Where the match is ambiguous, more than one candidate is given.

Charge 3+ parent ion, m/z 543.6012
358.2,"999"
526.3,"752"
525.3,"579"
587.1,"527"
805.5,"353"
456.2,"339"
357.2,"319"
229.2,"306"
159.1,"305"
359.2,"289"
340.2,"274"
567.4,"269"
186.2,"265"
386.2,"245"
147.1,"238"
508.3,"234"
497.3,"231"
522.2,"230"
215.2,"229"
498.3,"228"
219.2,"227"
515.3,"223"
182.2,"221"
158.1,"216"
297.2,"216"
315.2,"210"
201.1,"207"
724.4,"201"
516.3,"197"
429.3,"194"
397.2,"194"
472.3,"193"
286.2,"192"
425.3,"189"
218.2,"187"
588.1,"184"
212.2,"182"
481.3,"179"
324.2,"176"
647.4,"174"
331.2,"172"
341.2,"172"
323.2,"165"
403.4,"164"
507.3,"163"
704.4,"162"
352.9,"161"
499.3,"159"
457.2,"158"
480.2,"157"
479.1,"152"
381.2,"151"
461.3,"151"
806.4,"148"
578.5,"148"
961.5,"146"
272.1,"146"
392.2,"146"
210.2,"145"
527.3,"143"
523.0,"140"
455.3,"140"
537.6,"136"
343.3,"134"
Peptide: (pyro)-QVM(ox)VPNGVTHWYAK
P(correct): 99%
Molecular formula: C75H109N19O20S; Precursor mass error: +0.0 ppm; Backbone bonds with an ion: 9 of 13; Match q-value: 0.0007; Precursor neutral mass: 1627.782 Da; Stretches of unproven order: Q1-M3, P5-N6, G7-V8
Interpreted peaks: 147.1 is y1, 159.1 is imm W, 218.2 is y2, 229.2 is b4^2, 340.2 is b3-H2O, 352.9 is y5^2, 358.2 is b3, 359.2 is b3 isotope, 381.2 is y3, 481.3 is y8^2, 567.4 is y4, 587.1 is y10^2, 704.4 is y5, 805.5 is y6, 806.4 is y6 isotope, 961.5 is y8

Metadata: In terms of species, the sample is from Trypanosoma brucei. Sample details: strain: procyclic form 29-13; material: mitochondrial extract; extract: streptavidin pulldown of biotinylated proteins; genotype: parental (no TurboID). The proteins were cleaved with trypsin. The fragmentation method was HCD, and the measurements were made on Orbitrap Fusion Lumos. Low-resolution MS/MS; allow 0.5 m/z on fragment masses.